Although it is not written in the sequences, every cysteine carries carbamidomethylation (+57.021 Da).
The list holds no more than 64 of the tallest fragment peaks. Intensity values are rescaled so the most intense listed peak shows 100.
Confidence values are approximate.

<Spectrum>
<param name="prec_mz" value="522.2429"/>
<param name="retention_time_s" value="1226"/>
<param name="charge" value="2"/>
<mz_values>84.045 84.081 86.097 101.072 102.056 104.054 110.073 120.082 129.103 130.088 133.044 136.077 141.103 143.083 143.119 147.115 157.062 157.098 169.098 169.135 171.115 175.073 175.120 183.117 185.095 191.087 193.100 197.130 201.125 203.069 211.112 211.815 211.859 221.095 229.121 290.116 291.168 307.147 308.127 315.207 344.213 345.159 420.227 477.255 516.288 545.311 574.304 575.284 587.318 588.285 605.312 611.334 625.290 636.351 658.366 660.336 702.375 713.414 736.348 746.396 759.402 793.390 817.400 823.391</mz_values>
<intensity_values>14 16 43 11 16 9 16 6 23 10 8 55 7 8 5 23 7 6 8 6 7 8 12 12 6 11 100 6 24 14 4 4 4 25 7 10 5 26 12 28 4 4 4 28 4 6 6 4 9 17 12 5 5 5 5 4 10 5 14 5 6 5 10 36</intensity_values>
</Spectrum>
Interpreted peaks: y1 = 147.115 | y2 = 307.147 | y3 = 420.227 | y4 = 477.255 | y5 = 605.312 | y6 = 736.348 | y7 = 823.391 | b2 = 221.095 | b3 = 308.127 | y1-H2O = 129.103 | y1-NH3 = 130.088 | y5-NH3 = 588.285 | b3-H2O = 290.116 | a2 = 193.100 | internal-GL-CO = 143.119 | internal-GL = 171.115 | Q-NH3 immonium = 84.045 | K-NH3 immonium = 84.081 | L/I immonium = 86.097 | Q immonium = 101.072 | M immonium = 104.054 | C(cam) immonium = 133.044 | Y immonium = 136.077
Leading candidate: GYSMQGLCK, 99%
Modified residues: only the fixed ones
Chemical formula: C43H70N12O14S2
Backbone bonds with an ion: 7 of 8
Source protein: Solute carrier family 25 member 3 (SLC25A3, Q00325)
Position in protein: 129-137
Neutral mass: 1042.471 Da

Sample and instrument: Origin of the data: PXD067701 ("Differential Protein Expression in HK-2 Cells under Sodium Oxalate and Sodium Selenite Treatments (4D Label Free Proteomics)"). organism=Homo sapiens. Urea lysis, FASP trypsin digestion; nanoLC (EASY nLC 1200, 30 cm C18, 150 min gradient) on Q Exactive HF-X, data-dependent acquisition, HCD top 60. The sample: strain: HK-2; material: cells. Proteolysis was carried out with trypsin. Dissociation method: HCD.